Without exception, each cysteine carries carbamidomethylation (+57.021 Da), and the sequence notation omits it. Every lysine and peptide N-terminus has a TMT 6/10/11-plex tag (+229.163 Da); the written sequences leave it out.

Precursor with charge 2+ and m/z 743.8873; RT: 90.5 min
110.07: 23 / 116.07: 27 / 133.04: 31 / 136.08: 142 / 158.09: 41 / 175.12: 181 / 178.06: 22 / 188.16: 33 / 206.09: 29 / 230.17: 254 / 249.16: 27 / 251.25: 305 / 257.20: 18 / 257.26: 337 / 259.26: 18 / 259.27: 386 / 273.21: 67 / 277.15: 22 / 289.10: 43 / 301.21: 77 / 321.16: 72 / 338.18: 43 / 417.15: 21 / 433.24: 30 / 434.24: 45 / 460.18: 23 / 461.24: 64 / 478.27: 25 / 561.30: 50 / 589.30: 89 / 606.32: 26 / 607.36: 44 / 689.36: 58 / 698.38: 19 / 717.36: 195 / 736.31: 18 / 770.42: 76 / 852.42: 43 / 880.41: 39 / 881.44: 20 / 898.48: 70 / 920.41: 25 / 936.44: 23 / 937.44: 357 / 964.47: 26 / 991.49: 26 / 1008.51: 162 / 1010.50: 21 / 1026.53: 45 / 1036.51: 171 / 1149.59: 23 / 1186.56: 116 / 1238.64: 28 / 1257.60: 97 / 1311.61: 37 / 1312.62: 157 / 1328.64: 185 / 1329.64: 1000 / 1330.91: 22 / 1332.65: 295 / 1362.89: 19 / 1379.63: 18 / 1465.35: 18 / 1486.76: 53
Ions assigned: {"y1 +R": 175.12, "y2 +Y": 338.18, "y5 +GVL": 607.36, "y6 +Y": 770.42, "y7 +Q": 898.48, "y8 +Q": 1026.53, "y9 +C": 1186.56, "b1 +A": 301.21, "b2 +C": 461.24, "b3 +Q": 589.30, "b4 +Q": 717.36, "b5 +Y": 880.41, "b6 +G": 937.44, "b7 +V": 1036.51, "b8 +L": 1149.59, "y1-NH3": 158.09, "y2-NH3": 321.16, "y3-NH3": 434.24, "b6-NH3": 920.41, "a1": 273.21, "a2": 433.24, "a3": 561.30, "a4": 689.36, "a5": 852.42, "a7": 1008.51, "prec": 1486.76, "internal CQQ": 417.15, "immonium C(cam)": 133.04, "immonium Y": 136.08, "cleaved tag": 230.17}
Putative peptide: ACQQYGVLYR, near certain
Mods: only the fixed ones; Chemical formula: C63[13C]4H104N17[15N]O18S; Calculated mass: 1485.7601 Da; Precursor error: -0.1 ppm; Explained intensity: 44%; Measured neutral mass: 1485.760 Da

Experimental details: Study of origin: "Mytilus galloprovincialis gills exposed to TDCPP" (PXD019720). Source species: Mytilus galloprovincialis. Sample conditions: run type: fraction series; material: gills; mixed conditions: control, solvent control (acetone) and TDCPP 10 µg/L at 7 and 28 days; extract: high pH reversed-phase peptide fraction; fraction: fraction 4. Protein cleavage by trypsin. Analysis was carried out on LTQ Orbitrap Elite.